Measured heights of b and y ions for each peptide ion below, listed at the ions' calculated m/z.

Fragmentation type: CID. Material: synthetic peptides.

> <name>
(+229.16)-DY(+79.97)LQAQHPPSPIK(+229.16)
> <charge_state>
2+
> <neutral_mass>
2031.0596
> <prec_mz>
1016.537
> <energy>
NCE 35
# mass/charge	I(rel)	ion
345.197	30	b1
376.276	80	y1
586.413	160	y3
588.227	20	b2
673.445	90	y4
701.311	30	b3
770.497	100	y5
828.903	20	b12^2
829.369	110	b4
844.442	100	y12^2
867.550	999	y6
900.407	90	b5
1004.609	50	y7
1028.465	140	b6
1132.668	20	y8
1165.524	599	b7
1203.705	50	y9
1262.577	20	b8
1331.763	10	y10
1444.847	10	y11
1446.662	10	b10
1656.798	60	b12
1687.877	20	y12
$$$$

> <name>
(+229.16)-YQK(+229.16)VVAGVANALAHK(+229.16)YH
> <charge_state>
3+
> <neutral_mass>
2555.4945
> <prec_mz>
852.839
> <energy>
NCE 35
# mass/charge	I(rel)	ion
319.140	26	y2
338.703	13	y3^2
393.234	26	b1
407.232	65	y4^2
439.779	65	b3^2
442.751	52	y5^2
489.313	104	b4^2
499.293	52	y6^2
521.292	65	b2
534.811	26	y7^2
538.847	272	b5^2
574.366	221	b6^2
591.833	52	y8^2
602.876	376	b7^2
627.351	65	y9^2
652.411	363	b8^2
676.398	272	y3
676.885	65	y10^2
687.929	415	b9^2
705.396	52	y11^2
740.915	65	y12^2
744.951	701	b10^2
780.469	999	b11^2
790.449	39	y13^2
813.457	402	y4
837.011	402	b12^2
872.530	415	b13^2
878.550	26	b3
884.494	311	y5
941.059	182	b14^2
977.618	39	b4
997.578	169	y6
1018.612	52	y15^2
1068.615	65	y7
1076.687	65	b5
1082.641	52	y16^2
1119.688	169	b15^2
1147.724	52	b6
1182.658	104	y8
1201.220	467	b16^2
1204.745	39	b7
1253.695	91	y9
1303.814	52	b8
1374.851	39	b9
1409.785	39	y11
1480.822	39	y12
1488.894	26	b10
1559.931	26	b11
1579.891	13	y13
1673.015	13	b12
1744.052	39	b13
$$$$

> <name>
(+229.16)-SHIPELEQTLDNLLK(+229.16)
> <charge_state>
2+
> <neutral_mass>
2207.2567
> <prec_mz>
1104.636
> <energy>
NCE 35
# mass/charge	I(rel)	ion
317.202	30	b1
376.276	90	y1
454.261	330	b2
489.360	80	y2
523.326	20	y7^2
567.345	569	b3
602.444	30	y3
716.487	380	y4
746.896	20	b11^2
793.441	80	b5
803.917	10	b12^2
821.467	10	y12^2
831.514	80	y5
860.459	30	b13^2
878.009	30	y13^2
906.525	40	b6
917.001	30	b14^2
944.598	60	y6
946.538	40	y14^2
1035.567	140	b7
1045.646	70	y7
1163.626	30	b8
1173.704	70	y8
1264.673	10	b9
1302.747	60	y9
1377.758	20	b10
1415.831	100	y10
1492.785	270	b11
1544.873	10	y11
1606.827	30	b12
1641.926	999	y12
1719.911	40	b13
1755.010	70	y13
1832.996	80	b14
1892.069	10	y14
$$$$

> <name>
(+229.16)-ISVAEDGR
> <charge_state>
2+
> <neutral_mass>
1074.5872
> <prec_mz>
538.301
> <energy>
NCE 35
# mass/charge	I(rel)	ion
175.119	20	y1
232.140	659	y2
343.254	80	b1
347.167	100	y3
430.286	50	b2
547.247	20	y5
600.392	90	b4
646.315	30	y6
729.434	190	b5
733.348	150	y7
844.461	999	b6
901.483	40	b7
$$$$